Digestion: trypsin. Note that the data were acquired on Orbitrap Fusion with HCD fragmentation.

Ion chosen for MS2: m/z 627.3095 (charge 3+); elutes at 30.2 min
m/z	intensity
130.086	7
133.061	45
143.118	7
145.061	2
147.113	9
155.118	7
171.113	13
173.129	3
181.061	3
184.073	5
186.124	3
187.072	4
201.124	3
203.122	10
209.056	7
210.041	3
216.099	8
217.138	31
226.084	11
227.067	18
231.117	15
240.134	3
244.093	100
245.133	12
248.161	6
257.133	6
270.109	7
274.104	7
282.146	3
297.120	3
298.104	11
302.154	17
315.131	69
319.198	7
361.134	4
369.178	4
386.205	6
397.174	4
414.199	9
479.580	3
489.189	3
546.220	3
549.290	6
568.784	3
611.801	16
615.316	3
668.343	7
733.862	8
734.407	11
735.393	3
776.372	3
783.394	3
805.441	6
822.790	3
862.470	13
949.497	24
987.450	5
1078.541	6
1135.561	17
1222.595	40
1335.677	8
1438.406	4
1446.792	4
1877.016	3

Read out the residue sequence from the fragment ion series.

The 3+ precursor ion, m/z 627.3095, has neutral mass 1878.907 Da.

Reading the y ions from the C-terminus, with water plus a proton (19.018) as the start:
y1 147.113: +128.095 = K
y2 248.161: +101.048 = T
y3 319.198: +71.037 = A
y5 549.290: +230.092 = possibly E + T, or M + V (order not shown)
y7 734.407: +185.117 = possibly G + K (order not shown)
y8 805.441: +71.034 = A
y9 862.470: +57.029 = G
y10 949.497: +87.027 = S
y11 1078.541: +129.044 = E
y12 1135.561: +57.020 = G
y13 1222.595: +87.034 = S
y14 1335.677: +113.082 = L/I
End of the y ladder to MH+: 544.24 = a stretch that the mass alone does not identify

b-ion series, N-terminus onward, starting at 1.007 (a proton):
b2 244.093: +243.086 = possibly D + Q, or E + N, or G + W (order not shown)
b3 315.131: +71.038 = A
b4 414.199: +99.068 = V

From b 414.199, y 1335.677 and the neutral mass: 131.05 = M

From these steps alone: [243.086 Da]AVMLSGESGA[185.117 Da][230.092 Da]ATK. Mass does not tell L from I, so L stands for either.

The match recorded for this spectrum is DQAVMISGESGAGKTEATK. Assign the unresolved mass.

Gap 243.086 -> DQ (243.086)
Gap 185.117 -> GK (185.116)
Gap 230.092 -> TE (230.090)
Total: 1878.899 Da calculated, 1878.907 Da from the precursor.

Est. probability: 99%
Explained peaks:
ion	m/z
y1-NH3	130.086
internal AV-CO	143.118
internal SG	145.061
y1	147.113
internal AV	171.113
internal IS-CO	173.129
internal GK	186.124
internal GE	187.072
internal IS	201.124
internal VM-CO	203.122
a2	216.099
internal MI-CO	217.138
b2-H2O	226.084
b2-NH3	227.067
internal VM	231.117
b2	244.093
internal MI	245.133
y2	248.161
internal SGE	274.104
b3-H2O	297.120
b3-NH3	298.104
internal AVM	302.154
b3	315.131
y3	319.198
internal SGES	361.134
a4	386.205
b4-NH3	397.174
b4	414.199
y5	549.290
y13++	611.801
y14++	668.343
y15++	733.862
y7	734.407
y16++	783.394
y8	805.441
y9	862.470
y10	949.497
y11	1078.541
y12	1135.561
y13	1222.595
y14	1335.677